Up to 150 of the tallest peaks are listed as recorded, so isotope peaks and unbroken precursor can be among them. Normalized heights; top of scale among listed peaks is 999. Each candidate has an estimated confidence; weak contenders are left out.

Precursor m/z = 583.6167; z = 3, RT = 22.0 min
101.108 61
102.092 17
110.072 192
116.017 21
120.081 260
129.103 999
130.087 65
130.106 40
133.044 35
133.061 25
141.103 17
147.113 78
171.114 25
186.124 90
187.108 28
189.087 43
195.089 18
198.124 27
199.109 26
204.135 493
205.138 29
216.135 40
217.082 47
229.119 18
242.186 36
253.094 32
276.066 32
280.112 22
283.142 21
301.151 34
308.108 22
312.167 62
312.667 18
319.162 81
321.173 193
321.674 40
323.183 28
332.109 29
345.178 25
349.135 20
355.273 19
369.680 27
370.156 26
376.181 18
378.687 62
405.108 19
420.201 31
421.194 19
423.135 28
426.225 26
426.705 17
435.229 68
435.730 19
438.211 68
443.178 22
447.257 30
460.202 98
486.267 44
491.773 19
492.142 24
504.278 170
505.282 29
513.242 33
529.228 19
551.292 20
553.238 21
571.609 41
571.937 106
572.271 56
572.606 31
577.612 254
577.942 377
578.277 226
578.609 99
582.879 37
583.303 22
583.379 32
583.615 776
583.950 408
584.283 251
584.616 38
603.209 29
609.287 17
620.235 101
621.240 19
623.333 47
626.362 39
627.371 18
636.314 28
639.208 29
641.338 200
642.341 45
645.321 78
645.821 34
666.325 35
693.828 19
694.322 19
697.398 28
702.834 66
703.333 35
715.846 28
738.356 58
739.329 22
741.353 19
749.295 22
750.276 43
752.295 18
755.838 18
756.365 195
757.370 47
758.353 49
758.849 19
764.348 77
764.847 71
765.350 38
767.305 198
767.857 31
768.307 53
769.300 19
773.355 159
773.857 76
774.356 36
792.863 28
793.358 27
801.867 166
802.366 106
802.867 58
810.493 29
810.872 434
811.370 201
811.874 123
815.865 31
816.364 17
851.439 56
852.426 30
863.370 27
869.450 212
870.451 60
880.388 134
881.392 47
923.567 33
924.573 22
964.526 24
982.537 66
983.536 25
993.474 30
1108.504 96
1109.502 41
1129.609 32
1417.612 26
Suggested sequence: KSEDC[Carbamidomethyl]FILDHGKDGK 0.99
Calculated mass: 1747.8199 Da; Mass error: +4.8 ppm; Matched intensity: 90%; Source protein: Gelsolin (GSN, P06396); Location: 327-341; Precursor neutral mass: 1747.828 Da; Residues the ladder does not order: none
What each peak is:
129.103 → y1-H2O
583.615 → precursor(3+)
204.135 → y2
810.872 → y14(2+)
583.950 → precursor(3+)+i
577.942 → precursor-NH3(3+)
120.081 → imm F
577.612 → precursor-H2O(3+)
584.283 → precursor(3+)+2i
578.277 → precursor-NH3(3+)+i
869.450 → y8
811.370 → y14(2+)+i
641.338 → y6
767.305 → b6
756.365 → y7
321.173 → y6(2+)
110.072 → imm H
504.278 → y5
801.867 → b14(2+)
773.355 → b13(2+)
880.388 → b7
811.874 → y14(2+)+2i
802.366 → b14(2+)+i
620.235 → b5
578.609 → precursor-NH3(3+)+2i
460.202 → b4
1108.504 → b9
186.124 → y2-H2O
319.162 → y3
645.321 → y11(2+)
147.113 → y1
764.348 → b13-H2O(2+)
773.857 → b13(2+)+i
764.847 → b13-H2O(2+)+i
435.229 → y8(2+)
438.211 → int DHGK
982.537 → y9
702.834 → y12(2+)
130.087 → y1-NH3
312.167 → y6-H2O(2+)
378.687 → y7(2+)
101.108 → a1
870.451 → y8+i
738.356 → y7-H2O
802.867 → b14(2+)+2i
851.439 → y8-H2O
768.307 → b6+i
758.353 → y13-H2O(2+)
757.370 → y7+i
217.082 → int SE
881.392 → b7+i
623.333 → y6-H2O
642.341 → y6+i
486.267 → y5-H2O
189.087 → int SE-CO
750.276 → b6-NH3
1109.502 → b9+i
321.674 → y6(2+)+i
216.135 → b2
130.106 → y1-H2O+i
584.616 → precursor(3+)+3i
765.350 → b13-H2O(2+)+2i
774.356 → b13(2+)+2i
133.044 → imm C(cam)
703.333 → y12(2+)+i
645.821 → y11(2+)+i
301.151 → y3-H2O
253.094 → int DH
1129.609 → y10
276.066 → int DC[Carbamidomethyl]
447.257 → y4
993.474 → b8
852.426 → y8-NH3
332.109 → int SED
205.138 → y2+i
505.282 → y5+i
603.209 → b5-NH3
792.863 → b14-H2O(2+)
323.183 → int HGK
423.135 → int DC[Carbamidomethyl]F
715.846 → b12(2+)
636.314 → y11-H2O(2+)
187.108 → y2-NH3
198.124 → b2-H2O
369.680 → y7-H2O(2+)
863.370 → b7-NH3
793.358 → b14-H2O(2+)+i
426.225 → y8-H2O(2+)
199.109 → b2-NH3
983.536 → y9+i
345.178 → b3
964.526 → y9-H2O
492.142 → int SEDC[Carbamidomethyl]
749.295 → b6-H2O
280.112 → int C[Carbamidomethyl]F-CO
308.108 → int C[Carbamidomethyl]F
443.178 → b4-NH3
435.730 → y8(2+)+i
405.108 → int EDC[Carbamidomethyl]
491.773 → y9(2+)
421.194 → int C[Carbamidomethyl]FI
758.849 → y13-H2O(2+)+i
621.240 → b5+i
693.828 → y12-H2O(2+)
312.667 → y6-H2O(2+)+i
229.119 → int LD
195.089 → int HG

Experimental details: Taxon: Homo sapiens. Conditions of this sample: strain: HUVEC; material: endothelial cell lysate immunoprecipitate; treatment: VEGF; time: 10 min; extract: control IP (mouse IgG); method: nanoLC-MS/MS Q Exactive, label-free DDA. Fragmentation technique: HCD.